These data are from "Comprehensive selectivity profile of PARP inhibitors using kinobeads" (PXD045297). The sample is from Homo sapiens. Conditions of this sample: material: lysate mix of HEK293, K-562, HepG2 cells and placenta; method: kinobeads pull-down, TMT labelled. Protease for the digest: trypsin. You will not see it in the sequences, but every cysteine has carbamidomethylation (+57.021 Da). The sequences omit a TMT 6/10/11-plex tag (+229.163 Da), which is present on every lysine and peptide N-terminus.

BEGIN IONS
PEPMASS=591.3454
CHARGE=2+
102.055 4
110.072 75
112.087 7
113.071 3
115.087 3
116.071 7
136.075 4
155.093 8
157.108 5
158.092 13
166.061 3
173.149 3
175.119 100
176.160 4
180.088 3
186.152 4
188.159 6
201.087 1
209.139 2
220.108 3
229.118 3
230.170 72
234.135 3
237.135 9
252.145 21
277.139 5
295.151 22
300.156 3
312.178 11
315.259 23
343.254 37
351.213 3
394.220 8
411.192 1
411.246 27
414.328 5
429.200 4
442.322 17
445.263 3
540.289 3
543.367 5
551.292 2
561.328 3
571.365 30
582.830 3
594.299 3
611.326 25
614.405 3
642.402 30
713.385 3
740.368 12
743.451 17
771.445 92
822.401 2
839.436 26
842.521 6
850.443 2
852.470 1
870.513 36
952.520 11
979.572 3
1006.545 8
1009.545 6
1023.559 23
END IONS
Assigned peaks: 175.119 -> y1, 312.178 -> y2, 411.246 -> y3, 540.289 -> y4, 611.326 -> y5, 740.368 -> y6, 839.436 -> y7, 343.254 -> b1, 442.322 -> b2, 571.365 -> b3, 642.402 -> b4, 771.445 -> b5, 870.513 -> b6, 157.108 -> y1-H2O, 158.092 -> y1-NH3, 295.151 -> y2-NH3, 394.220 -> y3-NH3, 594.299 -> y5-NH3, 315.259 -> a1, 414.328 -> a2, 543.367 -> a3, 614.405 -> a4, 743.451 -> a5, 842.521 -> a6, 582.830 -> prec-NH3 2+, 201.087 -> internal EA, 209.139 -> internal VH-CO, 229.118 -> internal VE, 237.135 -> internal VH, 300.156 -> internal VEA, 429.200 -> internal VEAE, 102.055 -> E immonium, 110.072 -> H immonium, 112.087 -> R-NH3 immonium, 230.170 -> intact tag
Candidate: LVEAEVHR
Conf.: 99%
Elemental formula: C49[13C]4H89N14[15N]O15
Monoisotopic mass: 1180.6767 Da
Precursor mass error: -0.4 ppm
Bonds covered: 7 of 7
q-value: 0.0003
Protein's organism: Homo sapiens
Order not shown by the fragments: none